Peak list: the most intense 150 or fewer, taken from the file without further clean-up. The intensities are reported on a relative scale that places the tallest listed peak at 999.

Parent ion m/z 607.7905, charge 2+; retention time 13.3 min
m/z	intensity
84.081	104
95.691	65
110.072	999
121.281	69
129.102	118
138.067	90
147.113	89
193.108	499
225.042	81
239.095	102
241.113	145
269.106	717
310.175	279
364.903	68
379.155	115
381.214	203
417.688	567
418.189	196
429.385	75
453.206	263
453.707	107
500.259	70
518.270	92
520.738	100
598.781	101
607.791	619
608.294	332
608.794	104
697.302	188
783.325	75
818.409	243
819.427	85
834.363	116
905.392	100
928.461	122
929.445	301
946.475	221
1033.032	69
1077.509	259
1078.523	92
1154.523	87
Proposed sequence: HMQGSGVHAYK [very strong, 99%]
Modified residues: none; Precursor mass error: +0.2 ppm; Bond coverage: 7 of 10; Source protein: Catalase (BATR1942_17275, A0ABM5M2Q5); Location: 224-234; Observed mass: 1213.566 Da
Fragment annotation: 147.113 y1+ +K, 310.175 y2+ +Y, 381.214 y3+ +A, 518.270 y4+ +H, 818.409 y8+, 946.475 y9+ +Q, 1077.509 y10+ +M, 269.106 b2+ +HM, 697.302 b7+, 834.363 b8+ +H, 417.688 b8++, 905.392 b9+ +A, 453.206 b9++, 129.102 y1-H2O+, 500.259 y4-H2O+, 928.461 y9-H2O+, 929.445 y9-NH3+, 379.155 b3-H2O+, 241.113 a2+, 598.781 precursor-H2O++, 607.791 precursor++, 84.081 imm K-NH3, 110.072 imm H, 418.189 b8++ isotope, 453.707 b9++ isotope, 608.294 precursor++ isotope, 608.794 precursor++ 2nd isotope

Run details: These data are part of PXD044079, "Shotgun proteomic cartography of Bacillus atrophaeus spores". organism=Bacillus atrophaeus ATCC 9372. Sample details: strain: ATCC 9372; material: spores; extract: SDS-PAGE single band, trypsin digest. Enzyme: trypsin. Acquisition instrument: Q Exactive HF.